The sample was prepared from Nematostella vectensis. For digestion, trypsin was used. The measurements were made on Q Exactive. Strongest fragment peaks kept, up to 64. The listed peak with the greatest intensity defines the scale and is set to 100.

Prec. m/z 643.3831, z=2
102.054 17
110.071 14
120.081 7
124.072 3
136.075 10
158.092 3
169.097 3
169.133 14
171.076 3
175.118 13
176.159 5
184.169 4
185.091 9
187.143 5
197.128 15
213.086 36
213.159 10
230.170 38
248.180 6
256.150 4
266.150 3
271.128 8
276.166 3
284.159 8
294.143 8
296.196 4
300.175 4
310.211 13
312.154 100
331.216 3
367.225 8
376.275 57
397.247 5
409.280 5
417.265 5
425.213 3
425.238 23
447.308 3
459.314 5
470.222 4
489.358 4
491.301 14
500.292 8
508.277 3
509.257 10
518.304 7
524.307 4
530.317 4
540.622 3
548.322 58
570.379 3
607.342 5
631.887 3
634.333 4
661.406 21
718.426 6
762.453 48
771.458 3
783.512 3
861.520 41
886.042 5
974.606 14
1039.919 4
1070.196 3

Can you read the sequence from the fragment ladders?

With m/z 643.3831 and charge 2+, the precursor has a neutral mass of 1284.752 Da.

In the y series, reading runs from the C-terminus and begins at water plus a proton (19.018):
y1 376.275: +357.257 = K(+229.16)
y2 491.301: +115.026 = D
y3 548.322: +57.021 = G
y4 661.406: +113.084 = L/I
y5 762.453: +101.047 = T
y6 861.520: +99.067 = V
y7 974.606: +113.086 = L/I
Remaining mass between the last y ion and MH+: 311.15 = a gap (residues unknown)

For the b series, read from the N-terminus and start from a proton (1.007):
b2 213.086: +212.079 = a gap that may be D + P (this step gives no order)
b3 312.154: +99.068 = V
b4 425.238: +113.084 = L/I
b5 524.307: +99.069 = V

Sequence with mass gaps: (212.079 Da)VLVTLGDK(tmt). Each L may be isoleucine.

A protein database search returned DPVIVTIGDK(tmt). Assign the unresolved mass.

- DP: calculated 212.080, observed 212.079
Whole peptide: calculated 1284.749 Da, measured 1284.752.

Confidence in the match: firm, 99%
Identified fragments:
169.133	internal-PV-28
185.091	a2
197.128	internal-PV
213.086	b2
213.159	internal-VI
230.170	tag ion
284.159	a3
294.143	b3-18
310.211	internal-PVI
312.154	b3
376.275	y1
397.247	a4
409.280	internal-PVIV
425.238	b4
491.301	y2
524.307	b5
530.317	y3-18
548.322	y3
607.342	b6-18
661.406	y4
762.453	y5
861.520	y6
974.606	y7